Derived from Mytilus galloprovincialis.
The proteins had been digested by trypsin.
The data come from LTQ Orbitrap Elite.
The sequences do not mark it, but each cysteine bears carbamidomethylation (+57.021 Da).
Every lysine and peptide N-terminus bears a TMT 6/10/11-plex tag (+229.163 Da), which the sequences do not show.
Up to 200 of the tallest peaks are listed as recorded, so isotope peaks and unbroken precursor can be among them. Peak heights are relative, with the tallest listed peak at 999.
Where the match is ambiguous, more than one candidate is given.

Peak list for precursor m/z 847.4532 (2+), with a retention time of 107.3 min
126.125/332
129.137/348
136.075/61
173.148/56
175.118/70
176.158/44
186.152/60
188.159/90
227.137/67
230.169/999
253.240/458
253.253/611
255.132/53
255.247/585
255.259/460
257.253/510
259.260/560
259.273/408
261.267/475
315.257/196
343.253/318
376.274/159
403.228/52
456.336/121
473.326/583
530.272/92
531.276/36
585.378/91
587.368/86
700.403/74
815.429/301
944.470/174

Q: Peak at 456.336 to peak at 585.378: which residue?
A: Gap of 129.042 observed, consistent with residue mass 129.043 for glutamate (E).

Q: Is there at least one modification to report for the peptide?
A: Negative.

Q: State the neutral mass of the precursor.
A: 1692.892 Da, which is the difference m/z − 1.00728 multiplied by 2.

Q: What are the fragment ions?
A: 376.274 y1+; 473.326 y2+; 587.368 y3+; 343.253 b1+; 456.336 b2+; 585.378 b3+; 700.403 b4+; 815.429 b5+; 944.470 b6+; 315.257 a1+; 136.075 immonium Y; 230.169 whole tag; 126.125 reporter; 129.137 reporter

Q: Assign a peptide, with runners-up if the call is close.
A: IIEDDEYNPK
P(correct): 99%

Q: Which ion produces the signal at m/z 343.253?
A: The ion at m/z 343.253 is b1+, corresponding to the first residue (I), charge 1+.

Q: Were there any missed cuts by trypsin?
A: None were missed.

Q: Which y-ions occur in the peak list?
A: y1, y2 and y3.